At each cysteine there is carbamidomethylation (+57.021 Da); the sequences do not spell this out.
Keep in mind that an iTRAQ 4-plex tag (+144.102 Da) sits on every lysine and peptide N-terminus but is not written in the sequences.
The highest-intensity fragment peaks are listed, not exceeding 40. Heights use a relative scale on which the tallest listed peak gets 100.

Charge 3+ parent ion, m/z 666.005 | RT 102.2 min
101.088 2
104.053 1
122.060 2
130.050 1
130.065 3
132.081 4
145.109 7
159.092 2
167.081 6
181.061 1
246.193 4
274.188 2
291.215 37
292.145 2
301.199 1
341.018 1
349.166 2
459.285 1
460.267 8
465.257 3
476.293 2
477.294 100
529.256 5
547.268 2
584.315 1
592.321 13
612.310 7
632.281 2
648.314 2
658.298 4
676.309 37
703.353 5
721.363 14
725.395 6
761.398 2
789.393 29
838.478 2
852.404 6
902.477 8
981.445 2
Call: M(+15.99)GPTELLIEMEDWK
ID confidence: 0.99
Chemical formula: C83[13C]6H142N18[15N]2O27S2
Intensity explained: 90%
Bonds covered: 12 of 13
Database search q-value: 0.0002
Protein's organism: Homo sapiens
Neutral mass: 1994.993 Da
Assigned peaks:
101.088 2 ?
104.053 1 Imm-M
122.060 2 ?
130.050 1 ?
130.065 3 ?
132.081 4 ?
145.109 7 intact tag
159.092 2 Imm-W
167.081 6 ?
181.061 1 ?
246.193 4 ?
274.188 2 y1-NH3
291.215 37 y1
292.145 2 b1
301.199 1 ?
341.018 1 ?
349.166 2 b2
459.285 1 y2-H2O
460.267 8 y2-NH3
465.257 3 ?
476.293 2 ?
477.294 100 y2
529.256 5 b4-H2O
547.268 2 b4
584.315 1 ?
592.321 13 y3
612.310 7 b5-CH4SO
632.281 2 ?
648.314 2 a5
658.298 4 b5-H2O
676.309 37 b5
703.353 5 y4-H2O
721.363 14 y4
725.395 6 b6-CH4SO
761.398 2 a6
789.393 29 b6
838.478 2 b7-CH4SO
852.404 6 y5
902.477 8 b7
981.445 2 y6

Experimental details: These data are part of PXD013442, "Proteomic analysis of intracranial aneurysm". The sample was prepared from Homo sapiens. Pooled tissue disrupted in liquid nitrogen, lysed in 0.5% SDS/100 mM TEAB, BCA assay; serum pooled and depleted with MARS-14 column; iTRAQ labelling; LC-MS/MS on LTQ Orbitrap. Conditions of this sample: material: brain vessel tissue; groups in itraq mix: control and three intracranial aneurysm subgroups (pooled). The proteins had been digested by trypsin. The instrument in this experiment was LTQ Orbitrap; ions were fragmented by HCD.